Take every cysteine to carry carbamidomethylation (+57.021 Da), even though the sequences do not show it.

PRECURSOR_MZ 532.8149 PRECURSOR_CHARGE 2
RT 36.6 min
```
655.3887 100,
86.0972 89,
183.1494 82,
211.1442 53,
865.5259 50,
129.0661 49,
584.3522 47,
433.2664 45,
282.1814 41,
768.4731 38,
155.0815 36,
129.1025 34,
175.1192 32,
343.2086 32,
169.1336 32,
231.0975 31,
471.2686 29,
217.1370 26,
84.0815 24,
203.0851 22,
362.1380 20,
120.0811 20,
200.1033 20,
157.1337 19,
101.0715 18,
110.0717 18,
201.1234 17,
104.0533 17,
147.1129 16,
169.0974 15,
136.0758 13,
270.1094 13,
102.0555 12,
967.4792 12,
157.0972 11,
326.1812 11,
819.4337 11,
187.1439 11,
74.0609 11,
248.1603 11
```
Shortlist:
1) GAAPLAIQPAR: 0.99
PTMs: none | Elemental formula: C47H81N15O13 | Matched intensity: 63% | Neutral mass: 1063.615 Da | Order not fixed by the main ion series: G1-A2, P9-A10
Interpreted peaks:
```
655.3887 100 <y6>,
86.0972 89 <imm L/I>,
183.1494 82 <PL-28 internal>,
211.1442 53 <PL internal>,
865.5259 50 <y8>,
129.0661 49 <b2>,
584.3522 47 <y5>,
433.2664 45 <y8^2>,
282.1814 41 <APL internal>,
768.4731 38 <y7>,
155.0815 36 <n/a>,
129.1025 34 <n/a>,
175.1192 32 <y1>,
343.2086 32 <y3>,
169.1336 32 <n/a>,
231.0975 31 <n/a>,
471.2686 29 <y4>,
217.1370 26 <n/a>,
84.0815 24 <n/a>,
203.0851 22 <n/a>,
362.1380 20 <n/a>,
120.0811 20 <n/a>,
200.1033 20 <b3>,
157.1337 19 <n/a>,
101.0715 18 <a2>,
110.0717 18 <n/a>,
201.1234 17 <n/a>,
104.0533 17 <n/a>,
147.1129 16 <n/a>,
169.0974 15 <AP internal>,
136.0758 13 <n/a>,
270.1094 13 <n/a>,
102.0555 12 <n/a>,
967.4792 12 <n/a>,
157.0972 11 <n/a>,
326.1812 11 <y3-17>,
819.4337 11 <n/a>,
187.1439 11 <n/a>,
74.0609 11 <n/a>,
248.1603 11 <n/a>
```

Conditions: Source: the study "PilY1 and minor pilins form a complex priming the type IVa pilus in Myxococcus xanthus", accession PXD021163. Source species: Myxococcus xanthus DK 1622. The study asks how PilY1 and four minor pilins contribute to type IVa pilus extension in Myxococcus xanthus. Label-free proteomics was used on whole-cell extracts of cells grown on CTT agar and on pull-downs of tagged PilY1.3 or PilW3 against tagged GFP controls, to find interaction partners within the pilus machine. Experimental condition: strain: DK1622 derivative. Cleaved with trypsin. The data come from Q Exactive.